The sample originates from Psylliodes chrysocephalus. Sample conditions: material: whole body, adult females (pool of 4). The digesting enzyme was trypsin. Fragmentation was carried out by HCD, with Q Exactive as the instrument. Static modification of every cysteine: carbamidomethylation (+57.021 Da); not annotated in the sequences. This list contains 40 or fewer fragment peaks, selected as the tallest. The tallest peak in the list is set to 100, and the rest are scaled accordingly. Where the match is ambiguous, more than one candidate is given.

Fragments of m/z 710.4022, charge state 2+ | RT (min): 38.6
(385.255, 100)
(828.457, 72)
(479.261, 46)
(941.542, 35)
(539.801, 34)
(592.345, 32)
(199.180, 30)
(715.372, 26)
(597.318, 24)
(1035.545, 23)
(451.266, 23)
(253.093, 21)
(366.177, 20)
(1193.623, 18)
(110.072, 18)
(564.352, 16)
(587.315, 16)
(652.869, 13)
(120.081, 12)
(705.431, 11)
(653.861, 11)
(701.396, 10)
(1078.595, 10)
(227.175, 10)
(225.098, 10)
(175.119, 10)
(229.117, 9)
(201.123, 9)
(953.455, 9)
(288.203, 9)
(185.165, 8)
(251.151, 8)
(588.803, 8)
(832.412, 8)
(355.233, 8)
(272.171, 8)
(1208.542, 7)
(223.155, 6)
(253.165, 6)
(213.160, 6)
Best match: IIDHILQSDIRP, very strong
Mods: none; Chemical formula: C63H106N18O19; Calculated monoisotopic mass: 1418.7882 Da; Error: +1.2 ppm; Bonds covered: 10 of 11; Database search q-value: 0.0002; Source protein: Isopropylmalate dehydrogenase-like domain-containing protein (PSYICH_LOCUS4458, A0A9P0CR28); Protein positions: 375-386; Organism: Psylliodes chrysocephalus
Explained peaks:
- y3, 385.255
- y7, 828.457
- b4, 479.261
- y8, 941.542
- y9 2+, 539.801
- b5, 592.345
- a2, 199.180
- y6, 715.372
- y10 2+, 597.318
- b9, 1035.545
- a4, 451.266
- internal-DH, 253.093
- internal-IDH, 366.177
- y10, 1193.623
- immonium H, 110.072
- a5, 564.352
- y5, 587.315
- b11 2+, 652.869
- b6, 705.431
- y11 2+, 653.861
- p-H2O 2+, 701.396
- y9, 1078.595
- b2, 227.175
- internal-DH-CO, 225.098
- internal-ID, 229.117
- internal-ID-CO, 201.123
- internal-HI, 251.151
- y10-NH3 2+, 588.803
- internal-ILQ, 355.233
- y2, 272.171
- internal-HI-CO, 223.155